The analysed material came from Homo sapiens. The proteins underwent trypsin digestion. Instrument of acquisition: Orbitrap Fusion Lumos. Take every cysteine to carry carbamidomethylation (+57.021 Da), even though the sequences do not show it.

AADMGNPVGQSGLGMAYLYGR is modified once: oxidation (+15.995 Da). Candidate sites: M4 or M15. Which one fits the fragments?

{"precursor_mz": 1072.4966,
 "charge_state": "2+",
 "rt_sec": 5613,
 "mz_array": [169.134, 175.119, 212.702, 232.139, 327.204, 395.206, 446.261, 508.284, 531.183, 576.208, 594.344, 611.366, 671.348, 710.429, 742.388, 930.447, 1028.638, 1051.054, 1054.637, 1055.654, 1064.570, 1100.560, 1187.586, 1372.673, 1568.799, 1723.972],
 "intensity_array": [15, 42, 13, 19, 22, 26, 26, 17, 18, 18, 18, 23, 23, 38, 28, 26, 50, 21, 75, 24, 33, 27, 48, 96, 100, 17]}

The assignment to M4 agrees with y11 at 1187.586, y13 at 1372.673 and y15 at 1568.799, while the assignment to M15 does not. The location is M4: AADM[+15.9949]GNPVGQSGLGMAYLYGR.

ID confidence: 99%
Peak annotations: 1568.80 [y15]; 1372.67 [y13]; 1187.59 [y11]; 175.12 [y1]; 742.39 [y6]; 1100.56 [y10]; 395.21 [y3]; 930.45 [y8]; 671.35 [y5]; 232.14 [y2]; 576.21 [b6]; 508.28 [y4]